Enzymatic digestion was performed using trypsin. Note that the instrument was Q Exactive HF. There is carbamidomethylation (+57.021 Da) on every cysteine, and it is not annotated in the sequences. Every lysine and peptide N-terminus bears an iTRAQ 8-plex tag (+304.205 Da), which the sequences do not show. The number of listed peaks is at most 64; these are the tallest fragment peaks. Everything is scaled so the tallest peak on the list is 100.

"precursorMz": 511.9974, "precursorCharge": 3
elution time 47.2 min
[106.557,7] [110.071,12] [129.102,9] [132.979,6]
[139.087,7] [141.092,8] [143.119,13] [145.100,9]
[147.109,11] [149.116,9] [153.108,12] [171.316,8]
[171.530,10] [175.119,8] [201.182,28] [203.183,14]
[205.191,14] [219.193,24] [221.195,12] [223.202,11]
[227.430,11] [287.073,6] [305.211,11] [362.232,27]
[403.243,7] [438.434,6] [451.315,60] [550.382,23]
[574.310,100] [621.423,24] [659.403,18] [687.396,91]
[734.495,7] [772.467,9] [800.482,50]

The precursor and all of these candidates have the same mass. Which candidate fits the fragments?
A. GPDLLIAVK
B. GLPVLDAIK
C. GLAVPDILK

GPDLLIAVK, choice A. Matched b and y ions stand at 8 for A, 2 for B and 2 for C.

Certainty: 0.99
Explained peaks:
m/z 451.315: y1 +K
m/z 550.382: y2 +V
m/z 621.423: y3 +A
m/z 734.495: y4 +I
m/z 362.232: b1 +G
m/z 574.310: b3 +PD
m/z 687.396: b4 +L
m/z 800.482: b5 +L
m/z 659.403: a4
m/z 305.211: intact tag